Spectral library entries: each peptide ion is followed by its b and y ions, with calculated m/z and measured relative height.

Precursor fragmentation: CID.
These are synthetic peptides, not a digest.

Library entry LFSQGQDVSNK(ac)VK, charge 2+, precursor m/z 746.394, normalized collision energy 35
246.181 4 y2
261.160 8 b2
348.192 5 b3
416.287 8 y3
476.250 5 b4
480.261 2 y8^2
508.772 2 y9^2
530.330 19 y4
533.272 4 b5
572.801 14 y10^2
616.318 100 y11^2
617.362 95 y5
623.807 4 b11^2
661.330 10 b6
673.341 2 b12^2
689.852 16 y12^2
716.430 30 y6
776.357 11 b7
831.457 49 y7
875.426 22 b8
959.516 23 y8
962.458 5 b9
1016.537 87 y9
1076.501 3 b10
1144.596 10 y10
1231.628 33 y11
1246.606 8 b11
1345.675 20 b12

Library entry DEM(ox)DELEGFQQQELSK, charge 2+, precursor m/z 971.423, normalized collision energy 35
347.229 4 y3
392.112 5 b3
476.271 8 y4
507.139 4 b4
604.330 10 y5
636.182 11 b5
732.389 21 y6
749.266 16 b6
849.388 10 y14^2
860.447 51 y7
878.308 33 b7
913.909 3 y15^2
935.330 8 b8
1007.516 14 y8
1064.537 100 y9
1082.398 26 b9
1193.580 51 y10
1210.457 10 b10
1306.664 21 y11
1338.515 8 b11
1435.706 5 y12
1466.574 8 b12
1550.733 5 y13
1595.617 9 b13
1708.701 13 b14
1795.733 5 b15

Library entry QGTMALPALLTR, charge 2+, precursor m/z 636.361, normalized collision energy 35
276.167 4 y2
287.135 2 b3
389.251 7 y3
418.175 2 b4
489.213 3 b5
502.335 2 y4
543.821 2 y10^2
573.372 2 y5
602.297 12 b6
670.425 100 y6
783.509 30 y7
854.546 19 y8
883.471 2 b9
985.586 9 y9
996.555 2 b10
1086.634 3 y10
1143.655 1 y11

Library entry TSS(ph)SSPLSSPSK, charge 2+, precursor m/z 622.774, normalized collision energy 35
189.087 13 b2
234.145 5 y2
331.198 27 y3
356.085 7 b3
358.203 4 y7^2
418.230 47 y4
443.117 2 b4
505.262 46 y5
528.734 17 y10^2
530.149 15 b5
572.250 9 y11^2
715.398 100 y7
740.286 8 b7
802.430 31 y8
827.318 4 b8
889.463 19 y9
914.350 6 b9
1056.461 30 y10
1098.435 2 b11

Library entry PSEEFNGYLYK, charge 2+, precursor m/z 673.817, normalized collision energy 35
310.176 44 y2
314.135 23 b3
379.198 3 y6^2
423.260 39 y3
443.177 46 b4
452.732 5 y7^2
517.253 6 y8^2
581.774 4 y9^2
586.324 22 y4
590.246 38 b5
625.290 14 y10^2
643.345 86 y5
704.289 10 b6
757.388 60 y6
761.310 8 b7
904.456 100 y7
924.373 12 b8
1033.499 55 y8
1037.457 23 b9
1162.542 61 y9
1200.521 15 b10
1249.573 47 y10

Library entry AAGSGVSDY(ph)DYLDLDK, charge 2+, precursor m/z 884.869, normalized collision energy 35
262.140 3 y2
344.156 2 b5
375.224 7 y3
443.225 11 b6
490.251 17 y4
530.257 2 b7
603.335 9 y5
645.284 3 b8
663.760 3 y10^2
713.295 4 y11^2
741.805 4 y12^2
766.398 10 y6
785.321 13 y13^2
813.832 21 y14^2
849.351 7 y15^2
1003.340 5 b10
1124.455 11 y8
1166.404 3 b11
1239.482 18 y9
1279.488 6 b12
1326.514 100 y10
1394.515 7 b13
1425.582 6 y11
1482.604 10 y12
1507.599 3 b14
1622.626 3 b15

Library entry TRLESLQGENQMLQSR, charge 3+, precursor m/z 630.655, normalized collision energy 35
252.150 1 y4^2
258.156 6 b2
262.151 37 y2
294.161 2 b5^2
317.671 2 y5^2
350.703 9 b6^2
371.240 6 b3
381.700 5 y6^2
390.210 69 y3
414.732 24 b7^2
438.721 20 y7^2
443.243 10 b8^2
500.283 24 b4
503.294 100 y4
507.764 27 b9^2
531.753 35 y9^2
564.786 31 b10^2
587.315 30 b5
595.783 25 y10^2
634.334 9 y5
652.325 4 y11^2
694.335 88 b12^2
695.841 16 y12^2
700.399 32 b6
750.877 66 b13^2
760.362 6 y13^2
762.393 28 y6
814.907 85 b14^2
816.904 8 y14^2
828.457 46 b7
858.423 18 b15^2
876.436 32 y7
885.479 9 b8
894.955 13 y15^2
1005.478 4 y8
1014.521 21 b9
1062.500 20 y9
1128.564 4 b10
1190.558 1 y10
1256.623 3 b11

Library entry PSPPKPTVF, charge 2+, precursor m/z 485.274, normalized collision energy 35
166.086 3 y1
185.092 9 b2
393.231 100 y7^2
402.734 6 b8^2
436.747 1 y8^2
463.255 3 y4
688.403 5 y6
785.456 30 y7
804.461 4 b8
872.488 2 y8

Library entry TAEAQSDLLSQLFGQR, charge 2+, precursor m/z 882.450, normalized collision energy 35
302.135 2 b3
303.178 3 y2
360.199 34 y3
373.172 4 b4
501.230 7 b5
507.267 51 y4
588.262 3 b6
588.822 3 y10^2
620.352 36 y5
696.367 4 y12^2
703.289 8 b7
748.410 45 y6
796.407 9 y14^2
816.373 25 b8
831.926 2 y15^2
835.442 100 y7
929.457 33 b9
948.526 30 y8
1016.490 11 b10
1061.610 14 y9
1144.548 19 b11
1176.637 16 y10
1257.632 30 b12
1263.669 23 y11
1391.728 8 y12
1404.701 41 b13
1461.722 5 b14
1462.765 5 y13
1589.781 13 b15
1591.807 2 y14